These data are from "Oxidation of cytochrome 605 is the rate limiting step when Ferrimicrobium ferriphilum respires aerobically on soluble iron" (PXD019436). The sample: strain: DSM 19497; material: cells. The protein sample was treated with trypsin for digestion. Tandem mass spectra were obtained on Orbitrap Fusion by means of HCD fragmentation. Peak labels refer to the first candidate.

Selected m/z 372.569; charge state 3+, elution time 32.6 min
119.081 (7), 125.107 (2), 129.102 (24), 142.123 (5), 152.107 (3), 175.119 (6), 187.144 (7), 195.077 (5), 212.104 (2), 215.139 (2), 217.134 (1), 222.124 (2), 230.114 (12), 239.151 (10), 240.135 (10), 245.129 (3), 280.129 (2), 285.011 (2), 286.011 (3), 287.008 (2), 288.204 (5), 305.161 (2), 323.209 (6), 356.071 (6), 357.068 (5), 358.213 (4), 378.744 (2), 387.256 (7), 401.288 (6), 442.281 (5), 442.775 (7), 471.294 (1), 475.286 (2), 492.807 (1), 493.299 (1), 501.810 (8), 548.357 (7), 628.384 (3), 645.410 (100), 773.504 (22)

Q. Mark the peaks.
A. 175.119 y1 +R, 288.204 y2 +L, 401.288 y3 +L, 548.357 y4 +F, 645.410 y5 +P, 323.209 y5^2, 773.504 y6 +K, 387.256 y6^2, 501.810 y8^2 +TQ, 215.139 b2 +LT, 471.294 b4 +QK, 358.213 b6^2 +PF, 628.384 y5-NH3, 378.744 y6-NH3^2, 442.775 y7-NH3^2, 492.807 y8-H2O^2, 493.299 y8-NH3^2, 187.144 a2, 212.104 int. TQ-H2O, 217.134 int. PF-CO, 230.114 int. TQ, 245.129 int. PF

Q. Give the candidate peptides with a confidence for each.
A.
1) LTQKPFLLR | 99%

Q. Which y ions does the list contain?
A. y1, y2, y3, y4, y5, y6 and y8.